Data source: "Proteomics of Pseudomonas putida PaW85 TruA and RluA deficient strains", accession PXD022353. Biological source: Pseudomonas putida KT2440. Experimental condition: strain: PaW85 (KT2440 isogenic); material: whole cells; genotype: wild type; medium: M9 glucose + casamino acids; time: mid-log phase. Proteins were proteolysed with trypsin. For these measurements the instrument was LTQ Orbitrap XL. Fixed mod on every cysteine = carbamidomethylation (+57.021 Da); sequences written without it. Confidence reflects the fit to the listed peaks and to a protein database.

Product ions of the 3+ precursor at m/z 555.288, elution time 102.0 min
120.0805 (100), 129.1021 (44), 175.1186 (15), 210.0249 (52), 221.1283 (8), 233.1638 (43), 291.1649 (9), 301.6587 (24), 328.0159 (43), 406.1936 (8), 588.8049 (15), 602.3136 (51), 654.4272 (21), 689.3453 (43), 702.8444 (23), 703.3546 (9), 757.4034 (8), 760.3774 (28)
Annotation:
ion	m/z
y3	291.1649
y4	406.1936
y6	602.3136
y6++	301.6587
y7	689.3453
y8	760.3774
b7	757.4034
y1-H2O	129.1021
y14-H2O++	702.8444
imm F	120.0805
Top hit: IKEEGVTFASPVDGSK
Confidence: 90%
Modifications: none
Chemical formula: C73H118N18O26
Calculated monoisotopic mass: 1662.8465 Da
Matched intensity: 62%
Cleavages seen: 6 of 15
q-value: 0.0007
Source protein: Queuine tRNA-ribosyltransferase (tgt, Q88PL7)
Species: Pseudomonas putida
Measured neutral mass: 1662.842 Da
Residues the ladder does not order: I1-T7, P11-V12, G14-K16